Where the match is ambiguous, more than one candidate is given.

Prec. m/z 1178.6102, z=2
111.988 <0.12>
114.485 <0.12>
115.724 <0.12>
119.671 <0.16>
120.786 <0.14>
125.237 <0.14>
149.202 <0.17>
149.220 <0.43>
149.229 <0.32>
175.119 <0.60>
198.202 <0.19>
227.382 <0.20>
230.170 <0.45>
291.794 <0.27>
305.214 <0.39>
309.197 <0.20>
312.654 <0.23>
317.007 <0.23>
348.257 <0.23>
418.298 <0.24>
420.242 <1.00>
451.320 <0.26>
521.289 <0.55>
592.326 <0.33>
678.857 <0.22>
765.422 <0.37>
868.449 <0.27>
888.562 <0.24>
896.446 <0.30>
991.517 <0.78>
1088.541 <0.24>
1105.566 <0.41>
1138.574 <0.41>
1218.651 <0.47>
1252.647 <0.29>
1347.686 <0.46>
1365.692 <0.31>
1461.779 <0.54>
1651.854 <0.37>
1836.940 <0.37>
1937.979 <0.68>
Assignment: [TMTpro]-DTANW[Trp->Kynurenin]LEINPETGAIFTR
Assignment confidence: 90%
Elemental formula: C98[13C]7H163N25[15N]2O34; Matched intensity: 50%; Bond coverage: 10 of 17; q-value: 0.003; From protein: Cadherin-1 (Cdh1, P09803); Position in protein: 530-547; Residues the ladder does not order: N4-W5, P10-E11, T12-T17
Labelled peaks: 175.119 is y1; 305.214 is whole tag; 420.242 is b1; 521.289 is b2; 592.326 is b3; 765.422 is y7; 868.449 is a5; 896.446 is b5; 991.517 is y9; 1088.541 is y10-NH3; 1105.566 is y10; 1138.574 is b7; 1218.651 is y11; 1347.686 is y12; 1365.692 is b9

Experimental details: The biological source of the sample is Mus musculus. Experimental condition: strain: C57BL/6J; genotype: wild type; mixed in run: ages 6, 15, 24 and 30 months. The peptides come from proteins digested with trypsin. The instrument used was Orbitrap Fusion Lumos.